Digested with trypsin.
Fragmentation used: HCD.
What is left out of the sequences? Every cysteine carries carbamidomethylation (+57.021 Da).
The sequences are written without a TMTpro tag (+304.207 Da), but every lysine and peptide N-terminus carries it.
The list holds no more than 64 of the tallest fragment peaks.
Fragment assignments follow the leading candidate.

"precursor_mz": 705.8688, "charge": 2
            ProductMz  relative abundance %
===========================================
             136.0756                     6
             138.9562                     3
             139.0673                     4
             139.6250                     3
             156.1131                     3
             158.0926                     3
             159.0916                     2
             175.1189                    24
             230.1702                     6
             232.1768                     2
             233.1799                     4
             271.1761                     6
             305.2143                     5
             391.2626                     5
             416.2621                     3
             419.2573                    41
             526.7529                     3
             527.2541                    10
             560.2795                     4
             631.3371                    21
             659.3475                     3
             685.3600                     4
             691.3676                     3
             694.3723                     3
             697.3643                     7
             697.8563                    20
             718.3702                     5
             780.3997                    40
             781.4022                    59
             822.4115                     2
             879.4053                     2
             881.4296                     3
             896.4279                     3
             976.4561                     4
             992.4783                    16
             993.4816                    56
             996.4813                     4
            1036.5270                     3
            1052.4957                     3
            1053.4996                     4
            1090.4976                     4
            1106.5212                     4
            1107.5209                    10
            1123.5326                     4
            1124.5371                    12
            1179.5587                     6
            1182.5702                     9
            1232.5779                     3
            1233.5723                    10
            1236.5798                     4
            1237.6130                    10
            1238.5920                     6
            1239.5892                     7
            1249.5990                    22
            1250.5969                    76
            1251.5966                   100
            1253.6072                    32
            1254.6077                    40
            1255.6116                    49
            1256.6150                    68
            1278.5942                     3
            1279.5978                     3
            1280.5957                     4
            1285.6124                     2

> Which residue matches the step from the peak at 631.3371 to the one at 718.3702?
The residue mass of serine (S) is 87.0320, which matches the gap of 87.0331.

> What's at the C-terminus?
R, that is, arginine.

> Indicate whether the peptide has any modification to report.
Nope.

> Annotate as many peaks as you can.
136.0756 -> imm Y | 158.0926 -> y1-NH3 | 175.1189 -> y1 | 271.1761 -> y2-NH3 | 305.2143 -> cleaved tag | 391.2626 -> a1 | 416.2621 -> y4 | 419.2573 -> b1 | 631.3371 -> b3 | 718.3702 -> b4 | 780.3997 -> y7 | 881.4296 -> b5 | 992.4783 -> y9 | 1052.4957 -> b7 | 1123.5326 -> b8

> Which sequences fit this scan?
NPDSYNGAIR, probability 0.99

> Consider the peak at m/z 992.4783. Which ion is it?
m/z 992.4783 is y9: the last 9 residues (PDSYNGAIR), charge 1+.

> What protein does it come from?
NudC domain-containing protein 3 (Nudcd3, Q8R1N4), residues 180 to 189.

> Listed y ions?
y1, y4, y7 and y9.

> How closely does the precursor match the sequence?
Compared with the calculated m/z (705.8685), the error amounts to +0.5 ppm.